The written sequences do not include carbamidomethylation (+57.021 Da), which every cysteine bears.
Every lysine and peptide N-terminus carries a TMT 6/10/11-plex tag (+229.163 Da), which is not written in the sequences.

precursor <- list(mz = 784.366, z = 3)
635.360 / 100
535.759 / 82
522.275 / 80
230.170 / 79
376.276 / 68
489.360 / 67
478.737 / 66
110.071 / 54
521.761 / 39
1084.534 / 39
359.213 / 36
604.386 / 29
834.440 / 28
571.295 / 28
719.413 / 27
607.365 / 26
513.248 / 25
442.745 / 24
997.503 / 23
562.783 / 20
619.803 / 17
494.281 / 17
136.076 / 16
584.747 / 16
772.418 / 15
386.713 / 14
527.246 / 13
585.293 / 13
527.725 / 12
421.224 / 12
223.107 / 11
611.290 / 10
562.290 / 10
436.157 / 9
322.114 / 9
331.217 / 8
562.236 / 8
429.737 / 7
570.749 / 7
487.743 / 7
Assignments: y1 (376.276) | y2 (489.360) | y3 (604.386) | y4 (719.413) | y5 (834.440) | y6 (997.503) | y7 (1084.534) | b1 (359.213) | b2 (522.275) | b3 (635.360) | b4 (772.418) | b4²⁺ (386.713) | b6²⁺ (527.725) | b7²⁺ (584.747) | b5-H3PO4²⁺ (421.224) | b6-H3PO4²⁺ (478.737) | b7-H3PO4²⁺ (535.759) | b8-H3PO4²⁺ (585.293) | a1 (331.217) | a2 (494.281) | a3 (607.365) | imm H (110.071) | imm Y (136.076) | intact tag (230.170)
Match: EYIHS[Phospho]DNVSYDDDIK (prob. 99%)
PTMs: phosphorylation on S5
Monoisotopic mass: 2350.0772 Da
Bond coverage: 13 of 14
Source protein: Rhoptry protein (PF3D7_1466900, Q8IKG8)
Observed mass: 2350.076 Da

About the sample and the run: Origin (species): Plasmodium falciparum 3D7. Sample details: strain: 3D7 DiCre PP7-HA:loxP; material: schizonts (saponin-lysed parasite pellet); medium: RPMI 1640 with Albumax II in human erythrocytes; extract: SMOAC phosphopeptide enrichment, basic reversed-phase fractionation; tmt channels: vehicle (DMSO) vs rapamycin-induced PP7 disruption, 5 each; fraction: fraction 4. The peptides result from digestion with trypsin. Which instrument and fragmentation? Orbitrap Eclipse and HCD.